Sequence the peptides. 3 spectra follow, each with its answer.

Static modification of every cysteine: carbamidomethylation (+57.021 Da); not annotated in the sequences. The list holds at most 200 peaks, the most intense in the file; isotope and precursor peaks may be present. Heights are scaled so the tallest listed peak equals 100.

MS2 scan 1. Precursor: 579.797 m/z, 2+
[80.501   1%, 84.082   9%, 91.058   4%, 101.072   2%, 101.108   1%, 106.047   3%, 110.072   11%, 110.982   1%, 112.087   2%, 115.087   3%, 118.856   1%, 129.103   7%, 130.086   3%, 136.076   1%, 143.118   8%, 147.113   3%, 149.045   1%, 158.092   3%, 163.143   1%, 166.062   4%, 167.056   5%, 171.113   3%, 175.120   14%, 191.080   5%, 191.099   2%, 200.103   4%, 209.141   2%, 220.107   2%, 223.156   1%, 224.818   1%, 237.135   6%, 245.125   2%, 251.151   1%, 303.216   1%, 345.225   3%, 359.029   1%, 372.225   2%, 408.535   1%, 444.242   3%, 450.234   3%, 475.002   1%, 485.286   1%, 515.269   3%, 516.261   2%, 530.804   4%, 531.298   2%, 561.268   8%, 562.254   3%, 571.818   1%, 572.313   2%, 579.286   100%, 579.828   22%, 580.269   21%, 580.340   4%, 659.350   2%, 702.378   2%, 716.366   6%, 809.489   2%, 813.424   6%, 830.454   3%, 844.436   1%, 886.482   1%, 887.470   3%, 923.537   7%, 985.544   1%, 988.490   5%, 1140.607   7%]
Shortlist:
1. AVGSQGSSAAPAR - almost certain
Theoretical neutral mass: 1157.5789 Da | Matched intensity: 14% | Bond coverage: 7 of 12 | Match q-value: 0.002 | Source protein: Murein DD-endopeptidase MepH (mepH, A0ABY3Z6I6) | Residues the ladder does not order: A1-V2, G3-S4, A9-A12
Annotated peaks: immonium Q = 101.072, immonium R-NH3 = 112.087, a2+ = 143.118, y1-NH3+ = 158.092, b2+ = 171.113, y1+ = 175.120, y5+ = 485.286, y6+ = 572.313, y7+ = 659.350, y8+ = 716.366, y9+ = 844.436, y11+ = 988.490

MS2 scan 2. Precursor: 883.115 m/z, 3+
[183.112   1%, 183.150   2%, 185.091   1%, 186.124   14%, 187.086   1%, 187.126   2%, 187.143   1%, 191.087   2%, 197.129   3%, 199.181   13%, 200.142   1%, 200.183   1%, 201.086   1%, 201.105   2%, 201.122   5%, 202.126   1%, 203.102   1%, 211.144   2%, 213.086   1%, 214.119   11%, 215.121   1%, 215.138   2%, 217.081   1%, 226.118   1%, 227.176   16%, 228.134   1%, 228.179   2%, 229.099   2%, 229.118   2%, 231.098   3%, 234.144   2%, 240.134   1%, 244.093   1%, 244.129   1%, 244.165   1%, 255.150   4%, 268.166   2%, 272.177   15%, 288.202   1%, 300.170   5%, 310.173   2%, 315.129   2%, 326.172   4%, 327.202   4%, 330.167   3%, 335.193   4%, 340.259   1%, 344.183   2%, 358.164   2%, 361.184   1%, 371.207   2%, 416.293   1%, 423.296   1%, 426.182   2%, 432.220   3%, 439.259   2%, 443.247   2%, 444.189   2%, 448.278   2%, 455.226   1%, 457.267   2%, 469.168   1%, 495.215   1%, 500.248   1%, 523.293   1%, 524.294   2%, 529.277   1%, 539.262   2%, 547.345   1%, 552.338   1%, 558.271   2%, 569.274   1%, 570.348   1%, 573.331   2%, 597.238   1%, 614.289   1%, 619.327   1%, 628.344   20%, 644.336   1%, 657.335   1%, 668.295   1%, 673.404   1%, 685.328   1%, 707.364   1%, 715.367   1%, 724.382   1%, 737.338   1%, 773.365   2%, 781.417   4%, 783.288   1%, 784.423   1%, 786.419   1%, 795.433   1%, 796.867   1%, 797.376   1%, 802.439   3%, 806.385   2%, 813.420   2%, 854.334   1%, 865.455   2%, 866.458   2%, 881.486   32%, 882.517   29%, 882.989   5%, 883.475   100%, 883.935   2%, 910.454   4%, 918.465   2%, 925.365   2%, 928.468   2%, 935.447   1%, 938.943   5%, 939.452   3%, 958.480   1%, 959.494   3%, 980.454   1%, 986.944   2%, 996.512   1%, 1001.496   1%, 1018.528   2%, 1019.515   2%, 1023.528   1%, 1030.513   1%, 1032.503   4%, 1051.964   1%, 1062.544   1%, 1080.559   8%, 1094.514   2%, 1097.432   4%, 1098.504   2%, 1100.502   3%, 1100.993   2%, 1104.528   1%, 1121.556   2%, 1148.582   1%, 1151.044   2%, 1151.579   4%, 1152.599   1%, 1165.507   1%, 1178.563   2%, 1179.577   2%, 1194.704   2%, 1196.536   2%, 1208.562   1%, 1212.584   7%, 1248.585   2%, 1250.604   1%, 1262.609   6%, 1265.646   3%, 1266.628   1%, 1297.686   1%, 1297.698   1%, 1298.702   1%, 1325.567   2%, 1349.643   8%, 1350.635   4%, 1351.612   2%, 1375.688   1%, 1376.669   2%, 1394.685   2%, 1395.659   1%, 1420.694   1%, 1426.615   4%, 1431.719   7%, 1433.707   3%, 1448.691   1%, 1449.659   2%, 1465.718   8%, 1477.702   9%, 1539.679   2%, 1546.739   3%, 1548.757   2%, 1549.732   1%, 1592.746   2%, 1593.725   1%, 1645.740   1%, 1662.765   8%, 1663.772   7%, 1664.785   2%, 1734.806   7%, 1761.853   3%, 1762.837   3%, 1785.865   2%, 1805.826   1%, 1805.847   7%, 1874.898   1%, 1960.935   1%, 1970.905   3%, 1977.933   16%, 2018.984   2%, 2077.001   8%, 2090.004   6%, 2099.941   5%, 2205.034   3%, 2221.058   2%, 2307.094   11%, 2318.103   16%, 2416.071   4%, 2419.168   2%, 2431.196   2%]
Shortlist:
1. LLITEVTAAAADGAHDTDPGVPVAADR picked at isotope +1 - almost certain
Theoretical neutral mass: 2645.3297 Da | Matched intensity: 31% | Bond coverage: 18 of 26 | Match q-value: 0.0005 | Source protein: Tyrocidine synthase 3 (tycC7, A0ABY3ZDT2) | Residues the ladder does not order: T4-E5, D16-T17, G20-V21, P22-V23, A25-R27
Annotated peaks: a2+ = 199.181, a2+ 13C = 200.183, int AAA = 214.119, int AAA 13C = 215.121, int TAA-H2O = 226.118, b2+ = 227.176, b2+ 13C = 228.179, int ADG = 244.093, int TAA = 244.129, int PVA = 268.166, int AADG = 315.129, int ITE-H2O = 326.172, int TEV = 330.167, b3+ = 340.259, int ITE = 344.183, y3+ = 361.184, b4-H2O+ = 423.296, y4+ = 432.220, int ITEV = 443.247, int LITE = 457.267, int HDTD = 469.168, b5-H2O+ = 552.338, b5+ = 570.348, y6+ = 628.344, y8+ = 784.423, y16++ = 796.867, y9+ = 881.486, y20++ = 938.943, y20++ 13C = 939.452, y21-H2O++ = 980.454, y10+ = 996.512, y23-H2O++ = 1094.514, y12+ = 1212.584, b14+ = 1297.698, b14+ 13C = 1298.702, y13+ = 1349.643, y13+ 13C = 1350.635, y14+ = 1420.694, y15+ = 1477.702, y16+ = 1592.746, y17-H2O+ = 1645.740, y18+ = 1734.806, y19+ = 1805.847, y21+ = 1977.933, b21+ = 2018.984, y22+ = 2077.001, y24+ = 2307.094

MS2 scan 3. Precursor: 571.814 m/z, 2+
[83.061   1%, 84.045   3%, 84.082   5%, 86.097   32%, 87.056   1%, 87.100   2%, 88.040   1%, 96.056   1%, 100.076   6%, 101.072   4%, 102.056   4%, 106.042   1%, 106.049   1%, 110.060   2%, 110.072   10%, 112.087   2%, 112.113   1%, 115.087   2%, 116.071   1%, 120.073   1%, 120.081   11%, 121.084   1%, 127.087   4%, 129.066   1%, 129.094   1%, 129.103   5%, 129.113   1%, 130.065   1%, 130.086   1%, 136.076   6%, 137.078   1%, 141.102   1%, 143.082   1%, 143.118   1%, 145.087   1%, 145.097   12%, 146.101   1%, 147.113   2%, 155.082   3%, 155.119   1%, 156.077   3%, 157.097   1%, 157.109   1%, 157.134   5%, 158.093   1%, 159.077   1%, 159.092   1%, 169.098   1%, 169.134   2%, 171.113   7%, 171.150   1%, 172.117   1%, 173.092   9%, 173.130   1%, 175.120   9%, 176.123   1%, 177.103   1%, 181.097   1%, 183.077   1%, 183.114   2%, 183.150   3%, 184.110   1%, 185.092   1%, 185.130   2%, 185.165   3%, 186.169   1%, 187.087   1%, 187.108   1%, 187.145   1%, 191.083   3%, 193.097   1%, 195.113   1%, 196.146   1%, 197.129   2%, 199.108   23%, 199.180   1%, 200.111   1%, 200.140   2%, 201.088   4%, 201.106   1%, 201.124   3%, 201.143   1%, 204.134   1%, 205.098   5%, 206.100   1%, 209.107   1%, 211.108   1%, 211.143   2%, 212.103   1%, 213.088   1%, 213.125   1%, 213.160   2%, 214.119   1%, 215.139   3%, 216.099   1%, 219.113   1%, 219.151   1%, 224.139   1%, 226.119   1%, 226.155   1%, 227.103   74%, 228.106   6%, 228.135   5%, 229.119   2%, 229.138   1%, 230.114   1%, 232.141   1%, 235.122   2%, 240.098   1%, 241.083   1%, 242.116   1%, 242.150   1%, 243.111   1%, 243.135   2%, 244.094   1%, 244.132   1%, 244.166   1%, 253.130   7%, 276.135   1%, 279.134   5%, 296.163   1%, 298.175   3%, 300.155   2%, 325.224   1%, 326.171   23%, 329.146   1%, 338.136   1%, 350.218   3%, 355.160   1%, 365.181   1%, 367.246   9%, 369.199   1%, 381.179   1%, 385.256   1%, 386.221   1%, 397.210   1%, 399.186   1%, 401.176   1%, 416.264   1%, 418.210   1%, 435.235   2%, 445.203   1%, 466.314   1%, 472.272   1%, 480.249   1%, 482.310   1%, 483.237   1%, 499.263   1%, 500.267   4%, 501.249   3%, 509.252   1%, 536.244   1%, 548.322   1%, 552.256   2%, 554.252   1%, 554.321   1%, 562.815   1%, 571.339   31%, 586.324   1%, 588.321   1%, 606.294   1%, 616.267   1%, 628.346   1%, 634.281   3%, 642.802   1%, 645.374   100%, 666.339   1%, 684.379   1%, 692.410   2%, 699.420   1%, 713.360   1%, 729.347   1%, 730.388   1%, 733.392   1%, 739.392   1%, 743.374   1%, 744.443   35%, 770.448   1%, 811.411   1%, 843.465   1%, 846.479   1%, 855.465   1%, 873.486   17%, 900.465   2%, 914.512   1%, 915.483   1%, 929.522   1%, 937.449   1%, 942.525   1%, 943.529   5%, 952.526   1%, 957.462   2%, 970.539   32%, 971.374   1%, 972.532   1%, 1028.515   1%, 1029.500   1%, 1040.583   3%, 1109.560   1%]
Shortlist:
1. ATPEVPLRPY - almost certain
Theoretical neutral mass: 1141.6132 Da | Matched intensity: 63% | Bond coverage: 7 of 9 | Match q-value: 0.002 | Source protein: Ferric nitrobindin-like protein (SRIMR7_16630, A0ABY3Z210) | Residues the ladder does not order: A1-T2, P9-Y10
Annotated peaks: immonium E-H2O = 84.045, immonium L/I = 86.097, immonium L/I 13C = 87.100, immonium E = 102.056, immonium R-NH3 = 112.087, immonium R = 129.113, immonium Y = 136.076, immonium Y 13C = 137.078, a2+ = 145.097, a2+ 13C = 146.101, b2-H2O+ = 155.082, int VP-CO = 169.134, int TP-CO = 171.113, int TP-CO 13C = 172.117, b2+ = 173.092, int TP-H2O = 181.097, int PL-CO = 183.150, int VP = 197.129, int TP = 199.108, int TP 13C = 200.111, int EV-CO = 201.124, int EV-H2O = 211.108, int PL = 211.143, int PE = 227.103, int PE 13C = 228.106, int EV = 229.119, a3+ = 242.150, y2+ = 279.134, int PEV = 326.171, int PLR = 367.246, b4-H2O+ = 381.179, b4+ = 399.186, y3-NH3+ = 418.210, y3+ = 435.235, int VPLR = 466.314, b9-H2O++ = 472.272, b5-H2O+ = 480.249, y4+ = 548.322, p-H2O++ = 562.815, y5-NH3+ = 628.346, y5+ = 645.374, int PEVPLR = 692.410, y6+ = 744.443, b8-H2O+ = 846.479, y7+ = 873.486, y8-H2O+ = 952.526, y8+ = 970.539

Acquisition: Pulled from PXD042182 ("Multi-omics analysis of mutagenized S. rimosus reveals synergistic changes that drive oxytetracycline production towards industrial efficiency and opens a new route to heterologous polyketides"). Organism: Streptomyces rimosus subsp. rimosus. The proteins had been digested by trypsin. Instrument used: Q Exactive HF. Note that fragments of known charge are reported as if singly charged.